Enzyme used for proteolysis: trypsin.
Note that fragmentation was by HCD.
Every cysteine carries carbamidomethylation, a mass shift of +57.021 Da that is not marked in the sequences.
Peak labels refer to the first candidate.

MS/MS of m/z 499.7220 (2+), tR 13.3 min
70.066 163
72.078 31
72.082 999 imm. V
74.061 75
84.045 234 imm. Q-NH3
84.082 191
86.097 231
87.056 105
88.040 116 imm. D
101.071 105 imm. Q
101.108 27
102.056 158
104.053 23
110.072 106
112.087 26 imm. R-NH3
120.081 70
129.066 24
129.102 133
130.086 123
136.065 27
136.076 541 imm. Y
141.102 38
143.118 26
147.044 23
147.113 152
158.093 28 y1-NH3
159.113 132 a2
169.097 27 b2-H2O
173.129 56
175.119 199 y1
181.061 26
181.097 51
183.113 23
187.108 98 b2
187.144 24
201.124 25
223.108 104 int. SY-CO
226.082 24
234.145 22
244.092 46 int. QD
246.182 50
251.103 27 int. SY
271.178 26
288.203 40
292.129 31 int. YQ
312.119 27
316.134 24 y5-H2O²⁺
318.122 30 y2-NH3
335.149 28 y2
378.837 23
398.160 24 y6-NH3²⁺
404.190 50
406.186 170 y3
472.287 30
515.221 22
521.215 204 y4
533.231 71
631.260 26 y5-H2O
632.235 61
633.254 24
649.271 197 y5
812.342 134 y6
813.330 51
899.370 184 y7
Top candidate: VSYQDACR, probability 0.99
Mods: only the fixed ones
Elemental formula: C40H63N13O15S
Precursor error: +0.7 ppm
Matched intensity: 60%
Bonds covered: 7 of 7
Observed mass: 997.429 Da
Stretches of unproven order: none